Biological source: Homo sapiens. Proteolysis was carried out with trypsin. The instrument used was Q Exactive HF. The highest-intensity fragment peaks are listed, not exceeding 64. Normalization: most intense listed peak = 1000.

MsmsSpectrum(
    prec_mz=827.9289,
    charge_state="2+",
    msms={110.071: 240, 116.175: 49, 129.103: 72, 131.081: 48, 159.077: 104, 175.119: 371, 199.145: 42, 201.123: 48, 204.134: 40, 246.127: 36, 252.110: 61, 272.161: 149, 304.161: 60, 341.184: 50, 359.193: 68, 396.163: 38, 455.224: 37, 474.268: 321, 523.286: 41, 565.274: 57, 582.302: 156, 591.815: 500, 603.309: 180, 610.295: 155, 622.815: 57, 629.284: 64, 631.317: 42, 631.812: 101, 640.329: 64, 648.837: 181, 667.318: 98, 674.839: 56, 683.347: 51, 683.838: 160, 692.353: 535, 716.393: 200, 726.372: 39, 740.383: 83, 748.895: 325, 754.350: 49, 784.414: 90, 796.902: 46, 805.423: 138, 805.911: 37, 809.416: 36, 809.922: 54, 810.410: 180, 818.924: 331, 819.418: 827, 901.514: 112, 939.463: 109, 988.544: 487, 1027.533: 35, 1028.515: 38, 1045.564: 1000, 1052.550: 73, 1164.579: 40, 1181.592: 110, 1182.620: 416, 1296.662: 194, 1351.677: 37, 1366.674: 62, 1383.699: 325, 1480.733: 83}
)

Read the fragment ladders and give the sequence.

The precursor at m/z 827.9289 with charge 2+ has a neutral mass of 1653.843 Da.

y ladder as read from the C-terminus, with water plus a proton (19.018) as the base:
y1 175.119: +156.101 = R
y2 304.161: +129.042 = E
y4 474.268: +170.107 = maybe A + V, or G + L/I; order not shown
y5 603.309: +129.041 = E
y6 716.393: +113.084 = L/I
y7 901.514: +185.121 = K(+57.02)
y8 988.544: +87.030 = S
y9 1045.564: +57.020 = G
y10 1182.620: +137.056 = H
y11 1296.662: +114.042 = N
y12 1383.699: +87.037 = S
From the final y ion to the full peptide (MH+): 271.15 = an unread stretch

b series (read from the N-terminus; start 1.007, a proton):
b2 159.077: +158.070 = maybe A + S, or G + T; order not shown
b3 272.161: +113.084 = L/I
b4 359.193: +87.032 = S
b6 610.295: +251.102 = maybe H + N; order not shown
b7 667.318: +57.023 = G
b8 754.350: +87.032 = S
b9 939.463: +185.113 = K(+57.02)
b10 1052.550: +113.087 = L/I
b11 1181.592: +129.042 = E
b ion 1480.733: +299.141 = an unread stretch
From the last b ion to the whole peptide (MH+, less water): 156.11 = R

These steps get as far as <158.070>LSNHGSK[+57.0215]LE<170.107>ER, leaving the gaps open. Any L could be I.

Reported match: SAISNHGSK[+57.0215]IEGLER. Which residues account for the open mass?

Gap 158.070 -> SA (158.069)
Gap 170.107 -> GL (170.106)
Calculated mass 1653.843 Da; observed 1653.843 Da.

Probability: 0.90
Fragment matches: 110.07 H immonium, 131.08 a2, 159.08 b2, 175.12 y1, 201.12 internal-IS, 252.11 internal-NH, 272.16 b3, 304.16 y2, 341.18 b4-H2O, 359.19 b4, 396.16 internal-SNHG, 455.22 b5-H2O, 474.27 y4, 523.29 y9++, 582.30 a6, 591.82 y10++, 603.31 y5, 610.30 b6, 640.33 y11-NH3++, 648.84 y11++, 667.32 b7, 683.35 y12-H2O++, 683.84 y12-NH3++, 692.35 y12++, 716.39 y6, 740.38 y13-NH3++, 748.90 y13++, 754.35 b8, 784.41 y14++, 818.92 precursor-H2O++, 819.42 precursor-NH3++, 901.51 y7, 939.46 b9, 988.54 y8, 1045.56 y9, 1052.55 b10, 1181.59 b11, 1182.62 y10, 1296.66 y11, 1366.67 y12-NH3, 1383.70 y12, 1480.73 b14